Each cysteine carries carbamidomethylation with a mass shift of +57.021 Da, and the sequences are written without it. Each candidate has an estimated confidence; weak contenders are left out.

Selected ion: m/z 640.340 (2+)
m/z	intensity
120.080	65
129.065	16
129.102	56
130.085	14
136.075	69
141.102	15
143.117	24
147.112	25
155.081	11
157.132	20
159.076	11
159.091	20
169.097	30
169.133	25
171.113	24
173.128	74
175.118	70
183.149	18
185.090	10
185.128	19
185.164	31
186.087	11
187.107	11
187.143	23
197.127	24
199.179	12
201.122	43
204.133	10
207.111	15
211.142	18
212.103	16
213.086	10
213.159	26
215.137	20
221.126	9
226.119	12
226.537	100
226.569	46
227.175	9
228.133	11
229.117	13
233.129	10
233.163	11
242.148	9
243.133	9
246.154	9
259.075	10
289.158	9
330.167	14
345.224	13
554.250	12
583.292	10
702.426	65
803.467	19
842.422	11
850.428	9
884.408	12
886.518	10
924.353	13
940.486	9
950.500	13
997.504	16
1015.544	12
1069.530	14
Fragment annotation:
* 175.118 = y(1)
* 246.154 = y(2)
* 345.224 = y(3)
* 702.426 = y(6)
* 803.467 = y(7)
* 950.500 = y(8)
* 201.122 = b(2)
* 330.167 = b(3)
* 173.128 = a(2)
* 120.080 = imm. F
Proposed peptides:
* SLEM(+15.99)TPFIVAR (confidence 0.99)
Modified residues: oxidation on M4
Elemental formula: C57H94N14O17S
Calculated monoisotopic mass: 1278.6642 Da
Neutral mass: 1278.665 Da
Order not shown by the fragments: S1-L2, P6-I8

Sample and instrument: Recorded for this sample: material: tomb wall material. Proteins were proteolysed with trypsin. Mass spectrometer Orbitrap Exploris 480, fragmentation HCD.